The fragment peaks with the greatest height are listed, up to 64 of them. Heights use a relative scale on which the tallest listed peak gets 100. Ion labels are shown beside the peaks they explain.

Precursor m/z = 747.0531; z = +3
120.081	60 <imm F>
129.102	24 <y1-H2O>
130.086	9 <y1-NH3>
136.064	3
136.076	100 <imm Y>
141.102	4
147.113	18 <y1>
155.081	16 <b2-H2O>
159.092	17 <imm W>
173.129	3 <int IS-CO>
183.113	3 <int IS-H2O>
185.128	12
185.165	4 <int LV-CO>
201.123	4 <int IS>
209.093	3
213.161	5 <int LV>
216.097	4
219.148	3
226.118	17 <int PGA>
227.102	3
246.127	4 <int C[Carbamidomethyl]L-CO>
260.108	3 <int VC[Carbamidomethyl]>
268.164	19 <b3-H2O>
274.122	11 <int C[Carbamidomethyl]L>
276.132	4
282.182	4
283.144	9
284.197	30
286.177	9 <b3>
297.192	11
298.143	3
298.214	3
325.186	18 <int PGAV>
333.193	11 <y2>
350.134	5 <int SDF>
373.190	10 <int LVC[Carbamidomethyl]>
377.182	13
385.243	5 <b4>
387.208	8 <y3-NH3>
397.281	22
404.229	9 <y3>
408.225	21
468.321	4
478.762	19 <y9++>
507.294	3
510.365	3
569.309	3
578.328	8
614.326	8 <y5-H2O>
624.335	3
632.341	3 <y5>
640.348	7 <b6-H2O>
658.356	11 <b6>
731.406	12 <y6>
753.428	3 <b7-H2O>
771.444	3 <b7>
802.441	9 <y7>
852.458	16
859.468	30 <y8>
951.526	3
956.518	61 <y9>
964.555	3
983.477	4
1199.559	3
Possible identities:
1. ATLVC[Carbamidomethyl]LISDFYPGAVT[Formyl]VAWK, 0.90
Molecular formula: C105H159N23O29S; Precursor mass error: -0.9 ppm; Matched intensity: 73%; Backbone bonds with an ion: 12 of 19

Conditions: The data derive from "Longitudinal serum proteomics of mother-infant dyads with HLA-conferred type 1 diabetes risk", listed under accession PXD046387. Sample from Homo sapiens. Experimental condition: material: serum; clinical group: HLA-conferred type 1 diabetes risk. Digestion was done with trypsin. For these measurements the instrument was Q Exactive HF and fragmentation was done by HCD.